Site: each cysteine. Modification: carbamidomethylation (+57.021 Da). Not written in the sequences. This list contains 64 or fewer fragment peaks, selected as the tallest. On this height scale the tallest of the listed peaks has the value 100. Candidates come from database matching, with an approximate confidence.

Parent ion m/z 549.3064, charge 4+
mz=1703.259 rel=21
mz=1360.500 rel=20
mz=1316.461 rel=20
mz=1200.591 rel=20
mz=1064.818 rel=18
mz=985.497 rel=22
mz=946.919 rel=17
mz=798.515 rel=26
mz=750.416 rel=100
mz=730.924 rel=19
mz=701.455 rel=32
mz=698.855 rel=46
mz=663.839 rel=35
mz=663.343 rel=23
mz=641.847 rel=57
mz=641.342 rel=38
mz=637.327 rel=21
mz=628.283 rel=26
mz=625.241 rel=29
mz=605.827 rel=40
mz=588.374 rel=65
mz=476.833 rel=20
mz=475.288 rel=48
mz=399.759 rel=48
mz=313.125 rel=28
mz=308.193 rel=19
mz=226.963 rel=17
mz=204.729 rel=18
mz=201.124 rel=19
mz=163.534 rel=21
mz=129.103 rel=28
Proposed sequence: DPKTGEILRGEEAPLLSQLK, probability 0.90
PTMs: none
Chemical formula: C96H164N26O32
Calculated mass: 2193.2005 Da
Share of listed intensity explained: 39%
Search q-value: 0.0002
Protein match: ATP-dependent helicase brm (LOC113492515, A0A7E5VBY5)
Protein's organism: Trichoplusia ni
What each peak is:
mz=1703.259 rel=21 id=?
mz=1360.500 rel=20 id=?
mz=1316.461 rel=20 id=?
mz=1200.591 rel=20 id=?
mz=1064.818 rel=18 id=?
mz=985.497 rel=22 id=?
mz=946.919 rel=17 id=?
mz=798.515 rel=26 id=y7
mz=750.416 rel=100 id=?
mz=730.924 rel=19 id=?
mz=701.455 rel=32 id=y6
mz=698.855 rel=46 id=b13^2+
mz=663.839 rel=35 id=b12^2+ isotope
mz=663.343 rel=23 id=b12^2+
mz=641.847 rel=57 id=?
mz=641.342 rel=38 id=?
mz=637.327 rel=21 id=?
mz=628.283 rel=26 id=b6
mz=625.241 rel=29 id=?
mz=605.827 rel=40 id=?
mz=588.374 rel=65 id=y5
mz=476.833 rel=20 id=?
mz=475.288 rel=48 id=y4
mz=399.759 rel=48 id=y7^2+
mz=313.125 rel=28 id=?
mz=308.193 rel=19 id=?
mz=226.963 rel=17 id=?
mz=204.729 rel=18 id=?
mz=201.124 rel=19 id=?
mz=163.534 rel=21 id=?
mz=129.103 rel=28 id=y1-H2O

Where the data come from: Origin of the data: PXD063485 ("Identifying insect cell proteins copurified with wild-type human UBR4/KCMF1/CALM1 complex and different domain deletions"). Organism: Trichoplusia ni. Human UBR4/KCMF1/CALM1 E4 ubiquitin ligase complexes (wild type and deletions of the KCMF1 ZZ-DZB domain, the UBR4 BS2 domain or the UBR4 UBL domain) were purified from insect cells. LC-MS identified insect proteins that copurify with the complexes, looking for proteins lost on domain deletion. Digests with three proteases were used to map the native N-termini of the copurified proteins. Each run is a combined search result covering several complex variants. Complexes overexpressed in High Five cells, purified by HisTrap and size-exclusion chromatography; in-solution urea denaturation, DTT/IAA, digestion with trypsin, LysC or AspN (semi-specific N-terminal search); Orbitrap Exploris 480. Conditions of this sample: strain: High Five cells; material: purified recombinant human UBR4/KCMF1/CALM1 complex with copurified insect proteins; extract: HisTrap affinity and size-exclusion purification. Digestion protease: Asp-N. MS instrument: Orbitrap Exploris 480 | fragmentation: HCD.